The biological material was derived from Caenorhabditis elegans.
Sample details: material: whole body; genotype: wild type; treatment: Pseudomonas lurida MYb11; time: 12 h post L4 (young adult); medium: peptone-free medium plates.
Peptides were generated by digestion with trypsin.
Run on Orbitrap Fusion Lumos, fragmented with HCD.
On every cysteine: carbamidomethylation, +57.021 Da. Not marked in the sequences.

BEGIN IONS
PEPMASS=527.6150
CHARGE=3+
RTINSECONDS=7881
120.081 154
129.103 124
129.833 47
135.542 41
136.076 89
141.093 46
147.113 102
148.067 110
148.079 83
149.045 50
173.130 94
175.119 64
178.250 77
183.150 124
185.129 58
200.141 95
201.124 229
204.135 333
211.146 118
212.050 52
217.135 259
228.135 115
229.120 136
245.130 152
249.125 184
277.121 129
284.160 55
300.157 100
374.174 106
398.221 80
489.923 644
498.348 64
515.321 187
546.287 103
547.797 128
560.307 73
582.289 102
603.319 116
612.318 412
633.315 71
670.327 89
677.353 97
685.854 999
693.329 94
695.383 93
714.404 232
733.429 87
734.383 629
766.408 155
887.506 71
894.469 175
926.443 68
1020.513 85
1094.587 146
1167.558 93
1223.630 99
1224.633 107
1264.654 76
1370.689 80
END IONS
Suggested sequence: LPFESIQAINLEGK plus a sodium ion in place of a proton (+21.982 Da), site not determined
Estimated probability: 0.90
Source protein: Galectin (lec-9, G5EC10)
Protein positions: 115-128
Measured neutral mass: 1579.823 Da
Annotated peaks:
* 685.854 = y12++
* 489.923 = y13+++
* 734.383 = y13++
* 612.318 = y11++
* 204.135 = y2
* 217.135 = internal PF-CO
* 201.124 = internal SI
* 249.125 = internal FE-CO
* 894.469 = y8
* 766.408 = y7
* 120.081 = F immonium
* 245.130 = internal PF
* 1094.587 = y10
* 277.121 = internal FE
* 547.797 = y10++
* 183.150 = a2
* 129.103 = y1-H2O
* 211.146 = b2
* 603.319 = y11-H2O++
* 228.135 = internal IN
* 1224.633 = y11 iso1
* 374.174 = internal PFE
* 147.113 = y1
* 582.289 = y5
* 1223.630 = y11
* 200.141 = internal IN-CO
* 173.130 = internal SI-CO
* 1370.689 = y12
* 185.129 = internal AI